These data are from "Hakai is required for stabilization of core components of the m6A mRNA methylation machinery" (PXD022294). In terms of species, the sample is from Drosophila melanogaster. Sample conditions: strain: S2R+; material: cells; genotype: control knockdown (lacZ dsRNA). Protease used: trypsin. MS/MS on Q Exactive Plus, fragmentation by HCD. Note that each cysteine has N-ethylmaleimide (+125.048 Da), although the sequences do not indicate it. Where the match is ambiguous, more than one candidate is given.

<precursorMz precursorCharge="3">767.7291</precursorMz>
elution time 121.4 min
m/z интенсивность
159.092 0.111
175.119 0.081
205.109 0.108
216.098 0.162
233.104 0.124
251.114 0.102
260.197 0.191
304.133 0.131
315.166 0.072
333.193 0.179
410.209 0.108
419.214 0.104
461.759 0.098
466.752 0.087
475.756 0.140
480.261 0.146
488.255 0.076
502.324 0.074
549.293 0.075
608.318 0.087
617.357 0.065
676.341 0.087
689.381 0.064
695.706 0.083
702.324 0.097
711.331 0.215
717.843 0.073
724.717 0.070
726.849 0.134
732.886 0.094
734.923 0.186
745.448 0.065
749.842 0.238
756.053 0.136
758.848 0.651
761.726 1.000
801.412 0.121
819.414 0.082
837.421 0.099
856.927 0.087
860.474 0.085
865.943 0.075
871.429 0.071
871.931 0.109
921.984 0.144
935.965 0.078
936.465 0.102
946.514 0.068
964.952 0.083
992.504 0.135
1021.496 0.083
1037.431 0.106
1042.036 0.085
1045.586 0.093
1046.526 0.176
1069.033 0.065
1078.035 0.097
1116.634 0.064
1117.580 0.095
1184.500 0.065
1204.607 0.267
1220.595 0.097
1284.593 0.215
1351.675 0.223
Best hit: ESNKLQHLFSAGEDKDEILK - 99%
Elemental formula: C100H161N27O35
Theoretical neutral mass: 2300.1648 Da
Explained intensity: 46%
Bonds covered: 15 of 19
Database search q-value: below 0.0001
From protein: Intermembrane lipid transfer protein Vps13 (Vps13, A1Z713)
Taxon: Drosophila melanogaster
Residues whose order the peaks leave open: N3-K4, L5-Q6, A11-E13
Peak labels: p-H2O^3 at 761.726 | y11 at 1204.607 | y12 at 1351.675 | y2 at 260.197 | int SAG at 216.098 | y16^2 at 921.984 | b8^2 at 475.756 | y14^2 at 801.412 | b7-H2O^2 at 410.209 | b7^2 at 419.214 | b7 at 837.421 | b19^2 at 1078.035 | y10 at 1117.580 | y13^2 at 732.886 | y15-NH3^2 at 856.927 | y12^2 at 676.341 | b8-H2O^2 at 466.752 | y7 at 860.474 | b17^2 at 964.952 | y18^3 at 695.706 | b18^2 at 1021.496 | b7-H2O at 819.414 | b9^2 at 549.293 | y4 at 502.324 | y19^3 at 724.717 | y6 at 745.448 | y5 at 617.357 | b19-H2O^2 at 1069.033